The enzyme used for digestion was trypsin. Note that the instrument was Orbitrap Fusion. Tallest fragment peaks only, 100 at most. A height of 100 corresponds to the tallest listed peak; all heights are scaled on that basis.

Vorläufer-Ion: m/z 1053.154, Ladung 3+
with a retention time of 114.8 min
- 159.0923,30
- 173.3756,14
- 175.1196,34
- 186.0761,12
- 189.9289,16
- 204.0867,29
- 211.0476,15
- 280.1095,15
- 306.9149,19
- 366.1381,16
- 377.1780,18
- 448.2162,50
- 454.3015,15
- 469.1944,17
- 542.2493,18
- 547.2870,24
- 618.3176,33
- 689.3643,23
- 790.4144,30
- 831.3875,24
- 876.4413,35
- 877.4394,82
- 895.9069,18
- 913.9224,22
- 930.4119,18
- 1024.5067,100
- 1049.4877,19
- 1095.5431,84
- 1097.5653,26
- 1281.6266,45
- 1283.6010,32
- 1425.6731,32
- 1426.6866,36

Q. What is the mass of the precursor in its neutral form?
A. 3156.440 Da, which is the difference m/z − 1.00728 multiplied by 3.

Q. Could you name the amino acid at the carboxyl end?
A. Arginine (R)

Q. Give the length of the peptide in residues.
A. Number of residues: 29.

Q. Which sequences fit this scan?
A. WPNLIHDPLDQGNC(+58.01)AGSWAFSTAAVASDR
P(correct): 99%
Close rivals: n/a

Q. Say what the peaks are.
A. 159.0923 Imm-W, 175.1196 y1, 377.1780 y3, 448.2162 y4, 547.2870 y5, 618.3176 y6, 689.3643 y7, 790.4144 y8, 831.3875 b14++, 876.4413 b7, 877.4394 y9, 930.4119 b17-NH3++, 1024.5067 y10, 1095.5431 y11, 1281.6266 y12, 1425.6731 y14, 1426.6866 y14 13C

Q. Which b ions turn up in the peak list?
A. b7 and b14.